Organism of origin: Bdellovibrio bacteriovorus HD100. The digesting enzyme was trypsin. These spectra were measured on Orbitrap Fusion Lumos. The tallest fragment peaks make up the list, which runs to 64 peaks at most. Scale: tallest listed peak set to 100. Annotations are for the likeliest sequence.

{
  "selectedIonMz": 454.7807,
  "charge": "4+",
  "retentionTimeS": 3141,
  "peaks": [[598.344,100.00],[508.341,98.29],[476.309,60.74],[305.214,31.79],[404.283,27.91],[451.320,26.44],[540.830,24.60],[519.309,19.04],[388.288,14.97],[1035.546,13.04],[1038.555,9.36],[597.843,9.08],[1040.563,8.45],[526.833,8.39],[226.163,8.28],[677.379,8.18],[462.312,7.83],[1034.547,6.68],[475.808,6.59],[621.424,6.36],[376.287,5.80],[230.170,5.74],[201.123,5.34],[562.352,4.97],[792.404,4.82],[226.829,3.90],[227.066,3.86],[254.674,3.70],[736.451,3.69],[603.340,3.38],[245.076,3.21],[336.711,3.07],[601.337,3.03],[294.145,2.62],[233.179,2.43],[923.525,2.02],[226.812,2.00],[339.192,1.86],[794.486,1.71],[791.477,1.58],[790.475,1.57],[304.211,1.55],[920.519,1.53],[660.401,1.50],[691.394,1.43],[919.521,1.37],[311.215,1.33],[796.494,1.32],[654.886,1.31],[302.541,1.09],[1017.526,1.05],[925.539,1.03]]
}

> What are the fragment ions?
226.163 is y1²⁺, 227.066 is int(ED-H2O), 245.076 is int(ED), 254.674 is y2²⁺, 305.214 is cleaved tag, 311.215 is y3²⁺, 376.287 is a1, 404.283 is b1, 451.320 is y1, 476.309 is b3²⁺, 508.341 is y2, 519.309 is b2, 540.830 is b4²⁺, 562.352 is int(K(tmtpro)E), 598.344 is b5²⁺, 621.424 is y3, 654.886 is b6²⁺, 677.379 is int(DK(tmtpro)E), 736.451 is y4, 792.404 is int(DK(tmtpro)ED)

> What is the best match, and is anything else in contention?
#1 (tmtpro)-VDK(tmtpro)EDLGK(tmtpro) (0.99)

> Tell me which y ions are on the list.
y1, y2, y3 and y4.

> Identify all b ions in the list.
b1, b2, b3, b4, b5 and b6.

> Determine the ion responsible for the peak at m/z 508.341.
m/z 508.341: y2, the last 2 residues (GK), charge 1+.